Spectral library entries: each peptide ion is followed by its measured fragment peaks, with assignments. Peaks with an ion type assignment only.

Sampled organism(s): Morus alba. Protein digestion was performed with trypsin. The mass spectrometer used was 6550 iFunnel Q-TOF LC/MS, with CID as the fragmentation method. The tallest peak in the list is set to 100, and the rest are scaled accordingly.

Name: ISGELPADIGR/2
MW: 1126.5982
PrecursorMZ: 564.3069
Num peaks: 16
70.063 19 Imm-P
86.096 100 Imm-L/I
173.127 17 a2
201.122 16 b2
240.133 7 b3-H2O
345.229 20 y3
371.214 10 y7++
387.186 30 b4
500.274 23 b5
555.294 9 p-H2O++
628.345 82 y6
741.436 11 y7
870.465 8 y8
896.475 9 b9
927.488 38 y9
1014.513 27 y10
Assignment confidence: 99%

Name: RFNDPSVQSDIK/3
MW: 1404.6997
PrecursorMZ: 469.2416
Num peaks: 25
70.064 66 Imm-P
72.079 100 Imm-V
84.080 15 Imm-K-NH3
86.094 49 Imm-L/I
88.038 37 Imm-D
147.112 28 y1
260.197 20 y2
286.656 15 y5-H2O++
295.656 8 y5++
315.649 11 b5++
331.121 9 int. QSD
336.187 13 y6-H2O++
399.695 8 b7-H2O++
418.215 11 b3
462.257 14 y4
463.244 21 p-H2O+++
463.573 22 p-NH3+++
533.245 43 b4
573.288 18 y5-NH3
590.314 48 y5
689.381 26 y6
699.313 39 b6-H2O
717.329 39 b6
776.408 25 y7
816.397 13 b7
Assignment confidence: 99%

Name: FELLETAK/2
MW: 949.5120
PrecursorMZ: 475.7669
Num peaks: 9
86.095 49 Imm-L/I
120.079 100 Imm-F
147.110 13 y1
249.123 59 a2
277.114 81 b2
390.203 11 b3
561.319 42 y5
674.407 72 y6
803.452 17 y7
Assignment confidence: 85%

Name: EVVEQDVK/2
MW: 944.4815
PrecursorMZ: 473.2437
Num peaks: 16
72.079 100 Imm-V
147.111 33 y1
201.120 58 a2
211.110 25 b2-H2O
229.119 56 b2
246.180 17 y2
310.172 23 b3-H2O
359.197 46 y6++
361.207 22 y3
439.219 21 b4-H2O
464.737 28 p-NH3++
489.264 62 y4
600.304 13 y5-H2O
618.312 85 y5
717.375 54 y6
781.384 15 b7-H2O
Assignment confidence: 90%

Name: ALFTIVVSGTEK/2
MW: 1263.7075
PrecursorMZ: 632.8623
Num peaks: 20
72.079 24 Imm-V
86.096 74 Imm-L/I
120.080 30 Imm-F
147.110 12 y1
157.132 38 a2
185.130 48 b2
332.192 36 b3
415.233 22 b4-H2O
433.245 17 b4
434.214 11 y4
521.256 25 y5
528.324 25 b5-H2O
540.795 38 y10++
620.328 19 y6
623.842 24 p-H2O++
624.347 26 p-NH3++
719.389 100 y7
832.472 22 y8
933.523 31 y9
1080.582 33 y10
Assignment confidence: 99%